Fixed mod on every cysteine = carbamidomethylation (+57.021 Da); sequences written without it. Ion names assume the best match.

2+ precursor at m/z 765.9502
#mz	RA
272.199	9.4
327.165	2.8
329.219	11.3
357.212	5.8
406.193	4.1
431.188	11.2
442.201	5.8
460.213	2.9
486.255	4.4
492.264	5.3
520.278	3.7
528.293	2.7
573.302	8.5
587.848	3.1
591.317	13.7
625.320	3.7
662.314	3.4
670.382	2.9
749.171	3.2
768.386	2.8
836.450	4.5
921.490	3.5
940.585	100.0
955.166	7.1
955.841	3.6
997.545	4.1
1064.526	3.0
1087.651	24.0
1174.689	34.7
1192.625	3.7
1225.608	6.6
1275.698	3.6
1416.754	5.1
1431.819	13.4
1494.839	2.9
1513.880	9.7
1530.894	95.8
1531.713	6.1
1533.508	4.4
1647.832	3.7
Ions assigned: 329.219 (a4+), 357.212 (b4+), 573.302 (b6-H2O+), 587.848 (y9++), 591.317 (b6+), 670.382 (b12-NH3++), 940.585 (y7+), 1087.651 (y8+), 1174.689 (y9+), 1431.819 (y12+), 1530.894 (parent+)
Leading candidate: VSGISFPK(hib)VELLR
Confidence in the match: 0.35
Alternatives: none of these (0.65)
Measured neutral mass: 1529.886 Da

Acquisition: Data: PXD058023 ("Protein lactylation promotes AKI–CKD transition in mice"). Species: Mus musculus. Digestion: trypsin. Analysis was carried out on timsTOF Pro. Note that fragments of known charge are reported as if singly charged.